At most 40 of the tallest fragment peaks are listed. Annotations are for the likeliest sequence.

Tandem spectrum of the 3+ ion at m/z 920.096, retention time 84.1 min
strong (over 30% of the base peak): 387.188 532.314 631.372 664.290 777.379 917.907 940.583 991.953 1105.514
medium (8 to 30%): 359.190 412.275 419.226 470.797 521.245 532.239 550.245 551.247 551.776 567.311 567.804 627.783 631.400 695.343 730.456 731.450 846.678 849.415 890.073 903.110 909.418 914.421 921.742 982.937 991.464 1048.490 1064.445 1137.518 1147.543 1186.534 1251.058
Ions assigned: y4 419.226, y5 532.314, y6 631.372, y7 730.456, y9 940.583, y9 2+ 470.797, y17 2+ 917.907, y18 2+ 991.464, y21 2+ 1186.534, y22 2+ 1251.058, b4 387.188, b5 550.245, b6 664.290, b7 777.379, b19 2+ 1064.445, y17-NH3 2+ 909.418, y18-NH3 2+ 982.937, b5-H2O 532.239, a4 359.190, prec-NH3 3+ 914.421
Possible peptides:
  SAVEYNIFEGM[Oxidation]EC[Trioxidation]HGSPLVVISQGK	35%
  another sequence or form	65%
Neutral mass: 2757.266 Da

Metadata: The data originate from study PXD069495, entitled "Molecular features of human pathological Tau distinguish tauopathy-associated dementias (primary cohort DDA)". Origin (species): Homo sapiens. Sample conditions: material: cerebral cortex; clinical group: chronic traumatic encephalopathy; extract: sarkosyl-insoluble fraction. Digestion of the proteins employed trypsin. Instrument for these spectra: timsTOF Pro.